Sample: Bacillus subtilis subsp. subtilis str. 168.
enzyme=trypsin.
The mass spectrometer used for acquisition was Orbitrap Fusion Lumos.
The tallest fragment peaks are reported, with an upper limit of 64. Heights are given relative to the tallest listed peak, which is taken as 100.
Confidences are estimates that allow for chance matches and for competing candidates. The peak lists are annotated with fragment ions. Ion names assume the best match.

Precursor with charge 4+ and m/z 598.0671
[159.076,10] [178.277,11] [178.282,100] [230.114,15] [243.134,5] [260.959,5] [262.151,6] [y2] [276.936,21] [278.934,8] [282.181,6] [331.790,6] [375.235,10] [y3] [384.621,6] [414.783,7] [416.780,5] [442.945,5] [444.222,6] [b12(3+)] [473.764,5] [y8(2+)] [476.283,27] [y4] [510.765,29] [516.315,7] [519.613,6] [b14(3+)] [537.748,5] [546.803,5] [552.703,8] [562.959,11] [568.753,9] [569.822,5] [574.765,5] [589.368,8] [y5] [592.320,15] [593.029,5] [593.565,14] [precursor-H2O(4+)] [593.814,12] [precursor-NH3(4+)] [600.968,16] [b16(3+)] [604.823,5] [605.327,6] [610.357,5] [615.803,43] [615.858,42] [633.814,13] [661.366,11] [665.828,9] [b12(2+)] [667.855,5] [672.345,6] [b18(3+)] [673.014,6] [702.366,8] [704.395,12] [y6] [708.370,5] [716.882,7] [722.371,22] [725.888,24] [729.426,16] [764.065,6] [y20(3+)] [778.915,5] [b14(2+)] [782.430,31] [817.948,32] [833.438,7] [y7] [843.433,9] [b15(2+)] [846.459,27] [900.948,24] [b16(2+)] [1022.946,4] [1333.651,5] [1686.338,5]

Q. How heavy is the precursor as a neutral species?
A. Neutral mass = 4 × (m/z − 1.00728) = 2388.239 Da.

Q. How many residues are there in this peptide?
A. Residues: 21.

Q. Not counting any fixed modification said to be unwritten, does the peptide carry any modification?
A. No, there is none to report.

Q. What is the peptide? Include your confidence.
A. {"VSVHLEGHGREEIIEDLTISR": "high"}

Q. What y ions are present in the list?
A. y2, y3, y4, y5, y6, y7, y8 and y20.

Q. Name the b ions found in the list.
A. b12, b14, b15, b16 and b18.

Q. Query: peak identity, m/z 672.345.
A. The ion at m/z 672.345 is b18(3+), corresponding to the first 18 residues (VSVHLEGHGREEIIEDLT), charge 3+.